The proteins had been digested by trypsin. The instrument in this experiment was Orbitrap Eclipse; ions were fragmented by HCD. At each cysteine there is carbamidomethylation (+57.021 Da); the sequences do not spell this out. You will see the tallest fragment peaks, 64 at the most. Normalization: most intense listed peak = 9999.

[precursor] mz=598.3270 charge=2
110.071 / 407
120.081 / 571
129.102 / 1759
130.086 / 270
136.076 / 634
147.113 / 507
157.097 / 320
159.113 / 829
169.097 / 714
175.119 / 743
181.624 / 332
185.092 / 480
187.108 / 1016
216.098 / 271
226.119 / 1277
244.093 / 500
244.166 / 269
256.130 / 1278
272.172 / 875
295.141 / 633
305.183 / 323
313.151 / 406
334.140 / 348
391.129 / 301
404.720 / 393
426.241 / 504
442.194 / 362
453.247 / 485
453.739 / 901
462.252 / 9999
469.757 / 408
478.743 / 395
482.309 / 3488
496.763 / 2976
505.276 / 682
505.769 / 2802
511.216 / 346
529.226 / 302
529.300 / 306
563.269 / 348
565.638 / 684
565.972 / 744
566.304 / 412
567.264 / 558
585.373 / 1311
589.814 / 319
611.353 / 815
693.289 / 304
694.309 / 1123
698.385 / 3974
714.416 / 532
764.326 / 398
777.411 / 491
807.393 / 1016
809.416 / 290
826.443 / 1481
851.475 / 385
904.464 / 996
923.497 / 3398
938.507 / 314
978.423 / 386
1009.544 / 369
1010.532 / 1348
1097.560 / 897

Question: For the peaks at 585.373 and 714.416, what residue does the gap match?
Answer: The residue matching the gap of 129.043 is glutamate (E), residue mass 129.043.

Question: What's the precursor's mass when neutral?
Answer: 1194.639 Da; that is (m/z − 1.00728) times 2.

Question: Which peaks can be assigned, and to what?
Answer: y1+ at 175.119, y5+ at 585.373, y6+ at 714.416, y7+ at 851.475, y7++ at 426.241, y8+ at 938.507, y8++ at 469.757, y9+ at 1009.544, y9++ at 505.276, b2+ at 187.108, y9-NH3++ at 496.763, b2-H2O+ at 169.097, a2+ at 159.113, precursor-NH3++ at 589.814, immonium H at 110.071

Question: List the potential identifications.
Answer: SVASHEPSLLR
Assignment confidence: very strong
Probable co-eluting peptide: VSSPQSEPLPR [z=2] - y2+ at 272.172, y4+ at 482.309, y5+ at 611.353, y6+ at 698.385, y7+ at 826.443, y8+ at 923.497, y9+ at 1010.532, y10+ at 1097.560